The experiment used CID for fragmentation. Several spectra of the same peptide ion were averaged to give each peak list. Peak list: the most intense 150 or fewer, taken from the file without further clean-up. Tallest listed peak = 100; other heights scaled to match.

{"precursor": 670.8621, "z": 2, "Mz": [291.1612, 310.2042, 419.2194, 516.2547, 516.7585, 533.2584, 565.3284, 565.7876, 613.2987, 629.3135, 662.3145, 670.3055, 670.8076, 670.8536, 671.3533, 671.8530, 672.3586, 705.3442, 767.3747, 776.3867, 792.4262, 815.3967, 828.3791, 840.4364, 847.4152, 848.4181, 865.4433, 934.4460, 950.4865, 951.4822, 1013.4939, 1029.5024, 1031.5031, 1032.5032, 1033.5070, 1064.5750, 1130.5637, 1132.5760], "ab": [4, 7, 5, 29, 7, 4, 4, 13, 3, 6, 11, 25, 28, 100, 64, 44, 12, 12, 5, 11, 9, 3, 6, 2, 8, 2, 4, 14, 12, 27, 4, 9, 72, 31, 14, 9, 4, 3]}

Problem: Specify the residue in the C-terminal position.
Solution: Lysine, K.

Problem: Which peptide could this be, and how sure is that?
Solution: LPVPSAATANQSGK, probability 99%

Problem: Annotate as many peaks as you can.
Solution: 291.16 (y3), 310.20 (b3), 419.22 (y4), 516.25 (y11(2+)), 516.76 (y11(2+) 13C), 533.26 (y5), 565.33 (b6), 565.79 (y12(2+)), 670.85 (parent(2+)), 671.35 (parent(2+) 13C), 671.85 (parent(2+) 13C2), 672.36 (parent(2+) 13C3), 705.34 (y7), 776.39 (y8), 847.42 (y9), 848.42 (y9 13C), 934.45 (y10), 1013.49 (y11-18), 1031.50 (y11), 1032.50 (y11 13C), 1033.51 (y11 13C2), 1130.56 (y12)